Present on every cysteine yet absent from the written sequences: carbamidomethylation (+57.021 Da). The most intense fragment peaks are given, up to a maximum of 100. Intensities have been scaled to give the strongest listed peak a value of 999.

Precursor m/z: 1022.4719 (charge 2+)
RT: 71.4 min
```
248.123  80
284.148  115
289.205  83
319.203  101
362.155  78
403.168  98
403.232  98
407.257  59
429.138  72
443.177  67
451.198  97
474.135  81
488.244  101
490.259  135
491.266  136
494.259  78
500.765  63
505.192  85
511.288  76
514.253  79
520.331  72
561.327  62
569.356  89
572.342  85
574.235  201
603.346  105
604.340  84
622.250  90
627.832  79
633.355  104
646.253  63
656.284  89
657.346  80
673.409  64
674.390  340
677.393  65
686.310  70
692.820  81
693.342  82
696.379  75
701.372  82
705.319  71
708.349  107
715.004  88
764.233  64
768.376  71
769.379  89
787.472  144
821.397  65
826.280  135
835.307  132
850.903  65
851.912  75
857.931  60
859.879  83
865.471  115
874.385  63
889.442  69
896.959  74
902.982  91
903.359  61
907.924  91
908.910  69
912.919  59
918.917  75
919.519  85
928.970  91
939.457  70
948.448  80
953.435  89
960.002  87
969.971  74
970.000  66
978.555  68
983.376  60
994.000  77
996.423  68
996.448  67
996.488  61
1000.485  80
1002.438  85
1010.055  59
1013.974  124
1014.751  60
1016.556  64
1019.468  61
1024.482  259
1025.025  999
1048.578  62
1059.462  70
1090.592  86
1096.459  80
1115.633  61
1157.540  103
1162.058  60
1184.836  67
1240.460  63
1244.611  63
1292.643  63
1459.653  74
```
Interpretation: CLENGCTYQMLAISDLR
How sure: firm, 99%
Alternative assignments: none
Molecular formula: C84H138N24O29S3 | Monoisotopic mass: 2042.9224 Da | Precursor mass error: +3.4 ppm | Bond coverage: 8 of 16 | Measured neutral mass: 2042.929 Da | Order not fixed by the main ion series: C1-E3, N4-G5, C6-T7, Y8-M10, D15-R17
Peak labels:
b3 403.168
y3 403.232
y4 490.259
b5 574.235
y5 603.346
y6 674.390
y7 787.472
y14++ 821.397
b7 835.307
precursor-NH3++ 1013.974
b10-NH3 1240.460

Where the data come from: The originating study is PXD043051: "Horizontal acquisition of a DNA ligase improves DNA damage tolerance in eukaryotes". The sample is from Adineta vaga. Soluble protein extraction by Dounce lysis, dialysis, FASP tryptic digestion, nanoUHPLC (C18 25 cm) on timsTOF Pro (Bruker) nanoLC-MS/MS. Sample details: material: whole animal soluble protein extract. Proteins were subjected to digestion with trypsin. The experiment used timsTOF Pro as its mass spectrometer.